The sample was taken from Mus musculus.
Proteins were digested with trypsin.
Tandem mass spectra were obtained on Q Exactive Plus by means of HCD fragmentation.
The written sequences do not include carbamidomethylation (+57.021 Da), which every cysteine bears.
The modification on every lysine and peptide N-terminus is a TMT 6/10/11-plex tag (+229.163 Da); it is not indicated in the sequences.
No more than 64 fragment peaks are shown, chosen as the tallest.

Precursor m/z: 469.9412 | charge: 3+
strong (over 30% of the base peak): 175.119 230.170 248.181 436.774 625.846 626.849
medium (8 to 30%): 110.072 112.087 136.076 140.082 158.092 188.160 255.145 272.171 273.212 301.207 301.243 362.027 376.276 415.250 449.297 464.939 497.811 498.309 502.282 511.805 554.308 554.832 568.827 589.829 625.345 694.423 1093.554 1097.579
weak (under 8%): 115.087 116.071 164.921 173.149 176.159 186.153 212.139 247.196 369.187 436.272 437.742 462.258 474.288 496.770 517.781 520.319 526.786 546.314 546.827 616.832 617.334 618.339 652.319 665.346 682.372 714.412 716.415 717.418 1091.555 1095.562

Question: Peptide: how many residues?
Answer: It contains 8 residues.

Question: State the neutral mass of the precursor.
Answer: The m/z less the proton mass (1.00728), all multiplied by 3, is 1406.802 Da.

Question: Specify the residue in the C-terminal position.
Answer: R (arginine).

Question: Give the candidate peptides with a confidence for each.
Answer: ANSYKNPR
Certainty: confident, 99%
Also possible: none found

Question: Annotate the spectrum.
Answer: 112.087 -> imm R-NH3, 136.076 -> imm Y, 158.092 -> y1-NH3, 175.119 -> y1, 230.170 -> cleaved tag, 255.145 -> y2-NH3, 272.171 -> y2, 273.212 -> a1, 301.207 -> b1, 369.187 -> y3-NH3, 415.250 -> b2, 474.288 -> a3, 502.282 -> b3, 511.805 -> b5^2, 554.308 -> y7^2, 568.827 -> b6^2, 665.346 -> b4

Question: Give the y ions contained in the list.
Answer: y1, y2 and y7.

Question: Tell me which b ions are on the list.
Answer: b1, b2, b3, b4, b5 and b6.

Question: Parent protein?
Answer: Ankyrin repeat and LEM domain-containing protein 2 (Ankle2, Q6P1H6), residues 306 to 313.